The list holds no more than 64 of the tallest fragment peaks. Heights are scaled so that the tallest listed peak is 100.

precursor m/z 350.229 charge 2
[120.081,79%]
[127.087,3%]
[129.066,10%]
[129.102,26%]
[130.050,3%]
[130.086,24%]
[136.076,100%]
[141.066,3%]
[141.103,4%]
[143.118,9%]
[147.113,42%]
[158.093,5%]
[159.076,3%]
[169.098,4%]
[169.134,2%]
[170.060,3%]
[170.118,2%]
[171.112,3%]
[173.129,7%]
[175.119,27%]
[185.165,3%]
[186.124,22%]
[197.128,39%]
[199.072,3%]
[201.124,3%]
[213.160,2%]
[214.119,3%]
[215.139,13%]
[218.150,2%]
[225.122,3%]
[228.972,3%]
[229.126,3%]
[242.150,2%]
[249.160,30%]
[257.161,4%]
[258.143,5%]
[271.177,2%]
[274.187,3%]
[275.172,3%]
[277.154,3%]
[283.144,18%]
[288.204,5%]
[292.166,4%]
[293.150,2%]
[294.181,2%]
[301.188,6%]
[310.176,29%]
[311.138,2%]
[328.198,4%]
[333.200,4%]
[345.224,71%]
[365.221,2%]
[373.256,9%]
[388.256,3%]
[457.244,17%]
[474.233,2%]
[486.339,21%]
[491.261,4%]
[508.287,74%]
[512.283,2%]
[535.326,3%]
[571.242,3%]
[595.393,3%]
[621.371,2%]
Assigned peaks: y1 175.119, y1-NH3 158.093, y2 288.204, b3 242.150, y2-NH3 271.177
Top hit: LAGGIIR
Assignment confidence: 75%
Precursor neutral mass: 698.443 Da

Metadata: Experimental condition: organism: Metallosphaera javensis and Candidatus Micrarchaeota ARM-1; material: whole cells; treatment: co-culture with symbiont ARM-1. Proteins were cut into peptides with trypsin. Setup: Orbitrap Exploris 480, HCD.